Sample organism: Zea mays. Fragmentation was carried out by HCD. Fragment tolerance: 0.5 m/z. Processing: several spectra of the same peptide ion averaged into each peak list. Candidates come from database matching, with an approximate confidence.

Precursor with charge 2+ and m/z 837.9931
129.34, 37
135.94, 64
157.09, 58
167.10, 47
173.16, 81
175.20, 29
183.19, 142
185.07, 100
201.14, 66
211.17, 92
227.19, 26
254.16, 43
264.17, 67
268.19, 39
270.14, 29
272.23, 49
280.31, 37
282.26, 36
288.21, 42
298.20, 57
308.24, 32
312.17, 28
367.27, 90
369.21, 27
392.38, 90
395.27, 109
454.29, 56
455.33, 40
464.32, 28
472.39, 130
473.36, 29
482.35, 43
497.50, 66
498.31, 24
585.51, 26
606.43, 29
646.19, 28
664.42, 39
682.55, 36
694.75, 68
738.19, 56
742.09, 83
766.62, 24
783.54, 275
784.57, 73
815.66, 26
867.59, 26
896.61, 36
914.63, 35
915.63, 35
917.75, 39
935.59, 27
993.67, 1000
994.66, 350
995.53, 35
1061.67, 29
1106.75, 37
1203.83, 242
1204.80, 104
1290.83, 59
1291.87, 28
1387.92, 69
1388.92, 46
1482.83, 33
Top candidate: SLSPSPIPLPTLPSIR
Match confidence: 0.99
Competing matches: none found
Modifications: none
Theoretical neutral mass: 1673.9716 Da
Bonds covered: 9 of 15
Residues whose order the peaks leave open: S1-L2, S3-P4, P10-T11, L12-I15
Fragment matches:
129.34, 37 (n/a)
135.94, 64 (n/a)
157.09, 58 (n/a)
167.10, 47 (n/a)
173.16, 81 (a2)
175.20, 29 (y1)
183.19, 142 (b2-H2O)
185.07, 100 (n/a)
201.14, 66 (b2)
211.17, 92 (n/a)
227.19, 26 (n/a)
254.16, 43 (n/a)
264.17, 67 (n/a)
268.19, 39 (n/a)
270.14, 29 (b3-H2O)
272.23, 49 (n/a)
280.31, 37 (n/a)
282.26, 36 (n/a)
288.21, 42 (n/a)
298.20, 57 (n/a)
308.24, 32 (n/a)
312.17, 28 (n/a)
367.27, 90 (b4-H2O)
369.21, 27 (n/a)
392.38, 90 (n/a)
395.27, 109 (n/a)
454.29, 56 (n/a)
455.33, 40 (n/a)
464.32, 28 (n/a)
472.39, 130 (y4 or b5)
473.36, 29 (n/a)
482.35, 43 (n/a)
497.50, 66 (y9²⁺)
498.31, 24 (n/a)
585.51, 26 (y5)
606.43, 29 (n/a)
646.19, 28 (n/a)
664.42, 39 (b7-H2O)
682.55, 36 (b7)
694.75, 68 (n/a)
738.19, 56 (y14²⁺)
742.09, 83 (n/a)
766.62, 24 (y7-NH3)
783.54, 275 (y7)
784.57, 73 (y7+i)
815.66, 26 (n/a)
867.59, 26 (n/a)
896.61, 36 (y8)
914.63, 35 (n/a)
915.63, 35 (n/a)
917.75, 39 (n/a)
935.59, 27 (n/a)
993.67, 1000 (y9)
994.66, 350 (y9+i)
995.53, 35 (n/a)
1061.67, 29 (n/a)
1106.75, 37 (y10)
1203.83, 242 (y11)
1204.80, 104 (y11+i)
1290.83, 59 (y12)
1291.87, 28 (y12+i)
1387.92, 69 (n/a)
1388.92, 46 (n/a)
1482.83, 33 (n/a)